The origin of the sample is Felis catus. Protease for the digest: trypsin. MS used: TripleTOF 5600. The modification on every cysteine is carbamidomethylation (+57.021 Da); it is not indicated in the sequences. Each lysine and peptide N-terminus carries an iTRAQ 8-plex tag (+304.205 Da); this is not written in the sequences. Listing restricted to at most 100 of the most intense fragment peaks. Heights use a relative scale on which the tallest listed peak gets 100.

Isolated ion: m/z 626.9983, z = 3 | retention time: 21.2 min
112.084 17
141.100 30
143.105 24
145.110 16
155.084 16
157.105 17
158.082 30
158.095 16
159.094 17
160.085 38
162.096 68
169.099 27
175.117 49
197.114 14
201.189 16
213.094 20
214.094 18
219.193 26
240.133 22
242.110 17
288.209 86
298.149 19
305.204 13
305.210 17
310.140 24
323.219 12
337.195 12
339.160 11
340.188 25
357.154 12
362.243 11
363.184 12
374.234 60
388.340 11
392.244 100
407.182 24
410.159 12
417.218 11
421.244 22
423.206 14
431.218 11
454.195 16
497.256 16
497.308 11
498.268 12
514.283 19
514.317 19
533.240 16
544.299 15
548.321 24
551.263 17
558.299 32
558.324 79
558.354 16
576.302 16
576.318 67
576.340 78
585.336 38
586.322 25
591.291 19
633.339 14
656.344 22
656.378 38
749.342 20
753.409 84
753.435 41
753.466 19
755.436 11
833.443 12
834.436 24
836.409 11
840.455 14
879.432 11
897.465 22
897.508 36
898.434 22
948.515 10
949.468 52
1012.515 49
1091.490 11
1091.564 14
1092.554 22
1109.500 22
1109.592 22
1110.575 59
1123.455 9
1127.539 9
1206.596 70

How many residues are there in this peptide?
Number of residues: 16.

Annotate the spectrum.
175.117 y1+ +R | 585.336 y5+ | 656.378 y6+ +A | 753.435 y7+ +P | 840.455 y8+ +S | 897.465 y9+ +G | 1012.515 y10+ +D | 1206.596 y12+ +PP | 392.244 b1+ +S | 576.340 b3+ +PS | 158.095 y1-NH3+ | 1091.564 y11-H2O+ | 1092.554 y11-NH3+ | 558.324 b3-H2O+ | 240.133 internal-PAA | 310.140 internal-PPD | 340.188 internal-PEI | 454.195 internal-PPDGS | 305.210 cleaved tag

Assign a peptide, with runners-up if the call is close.
1) SPSPPPDGSPAAPEIR	secure

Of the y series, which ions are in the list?
y1, y5, y6, y7, y8, y9, y10 and y12.

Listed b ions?
b1 and b3.

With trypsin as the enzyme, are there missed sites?
The peptide contains none.